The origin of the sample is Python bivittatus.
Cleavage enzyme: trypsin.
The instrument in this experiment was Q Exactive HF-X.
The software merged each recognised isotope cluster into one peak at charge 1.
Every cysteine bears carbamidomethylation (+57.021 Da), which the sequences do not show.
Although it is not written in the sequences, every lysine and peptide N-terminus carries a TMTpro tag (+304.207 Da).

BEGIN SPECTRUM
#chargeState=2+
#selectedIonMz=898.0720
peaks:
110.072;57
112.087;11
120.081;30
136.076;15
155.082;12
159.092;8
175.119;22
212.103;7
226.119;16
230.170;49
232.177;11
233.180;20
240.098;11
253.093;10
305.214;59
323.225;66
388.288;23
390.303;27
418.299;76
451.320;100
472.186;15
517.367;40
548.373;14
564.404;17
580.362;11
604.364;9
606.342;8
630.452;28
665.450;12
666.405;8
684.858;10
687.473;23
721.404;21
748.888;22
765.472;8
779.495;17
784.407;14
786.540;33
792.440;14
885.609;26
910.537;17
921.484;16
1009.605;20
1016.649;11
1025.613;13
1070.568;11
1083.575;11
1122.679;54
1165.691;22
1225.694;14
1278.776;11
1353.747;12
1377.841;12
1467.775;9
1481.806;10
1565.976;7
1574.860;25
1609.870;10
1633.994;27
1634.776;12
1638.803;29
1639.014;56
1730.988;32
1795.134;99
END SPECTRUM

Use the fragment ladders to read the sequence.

Given a precursor m/z of 898.0720 and a charge of 2+, the neutral mass equals 1794.129 Da.

In the y series, reading runs from the C-terminus and begins at water plus a proton (19.018):
y1 451.320: +432.302 = K(+304.21)
y2 564.404: +113.084 = L/I
y3 665.450: +101.046 = T
y4 779.495: +114.045 = N
y5 910.537: +131.042 = M
y6 1009.605: +99.068 = V
y ion 1165.691: +156.086 = a gap that fits R, or G + V (order open)
y ion 1278.776: +113.085 = L/I
y ion 1377.841: +99.065 = V
Taking the last y ion from MH+ leaves 417.30 = L/I with the terminal +304.21

Stepping through the b ions from the N-terminus, beginning from a proton (1.007):
b1 418.299: +417.292 = L/I with the terminal +304.21
b2 517.367: +99.068 = V
b3 630.452: +113.085 = L/I
b4 687.473: +57.021 = G
b5 786.540: +99.067 = V
b6 885.609: +99.069 = V
b7 1016.649: +131.040 = M

Matched peptide: IVLGVVMNTIK. Calculated mass: 1794.130 Da. The mass differences alone cannot distinguish L from I.

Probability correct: 0.99
Fragment matches:
intact tag	305.214
a1	390.303
b1	418.299
y1	451.320
b2	517.367
y2	564.404
b3	630.452
y3	665.450
b4	687.473
y4	779.495
b5	786.540
b6	885.609
y5	910.537
y6	1009.605
b7	1016.649
y8	1165.691
y9	1278.776
y10	1377.841
parent	1795.134